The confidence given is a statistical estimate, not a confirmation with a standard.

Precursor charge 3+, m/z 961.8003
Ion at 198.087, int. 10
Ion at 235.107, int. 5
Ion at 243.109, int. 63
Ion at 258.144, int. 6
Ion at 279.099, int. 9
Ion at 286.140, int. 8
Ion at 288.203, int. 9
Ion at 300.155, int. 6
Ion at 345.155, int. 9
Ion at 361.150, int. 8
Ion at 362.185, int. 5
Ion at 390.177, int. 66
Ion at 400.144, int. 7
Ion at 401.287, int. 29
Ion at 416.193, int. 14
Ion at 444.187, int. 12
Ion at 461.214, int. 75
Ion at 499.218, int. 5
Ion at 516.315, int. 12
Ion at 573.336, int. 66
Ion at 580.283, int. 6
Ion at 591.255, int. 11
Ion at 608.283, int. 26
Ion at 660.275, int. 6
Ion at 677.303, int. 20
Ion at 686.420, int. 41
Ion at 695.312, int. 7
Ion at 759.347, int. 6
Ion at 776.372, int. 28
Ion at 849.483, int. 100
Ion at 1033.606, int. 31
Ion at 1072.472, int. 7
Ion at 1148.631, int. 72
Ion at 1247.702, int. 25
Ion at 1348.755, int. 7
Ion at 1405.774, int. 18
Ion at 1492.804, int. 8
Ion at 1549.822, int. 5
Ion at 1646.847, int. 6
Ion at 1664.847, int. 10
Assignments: y7 (849.483); b4 (461.214); y10 (1148.631); b3 (390.177); y5 (573.336); b2 (243.109); y6 (686.420); y9 (1033.606); y3 (401.287); b7-H2O (776.372); b5 (608.283); y11 (1247.702); b6-H2O (677.303); y13 (1405.774); b4-NH3 (444.187); y4 (516.315); b5-NH3 (591.255); y16 (1664.847); y2 (288.203); internal-YD (279.099); internal-VDA (286.140); y14 (1492.804); y12 (1348.755); b9 (1072.472); b6 (695.312); y16-H2O (1646.847); internal-GTV (258.144); internal-DAI (300.155); y15 (1549.822); a3 (362.185); internal-FS (235.107)
Proposed peptides:
#1 [+57.0215]-ANFAFSVYDFDGSGTVDAIYLGDLLR - likely

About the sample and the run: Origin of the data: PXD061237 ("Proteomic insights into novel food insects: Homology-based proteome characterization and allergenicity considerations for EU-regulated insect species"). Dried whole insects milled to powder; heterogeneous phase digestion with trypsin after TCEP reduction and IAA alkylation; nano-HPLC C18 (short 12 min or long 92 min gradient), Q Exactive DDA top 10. Recorded for this sample: material: dried whole insect powder. Proteins were proteolysed with trypsin. The experiment used Q Exactive HF as its mass spectrometer.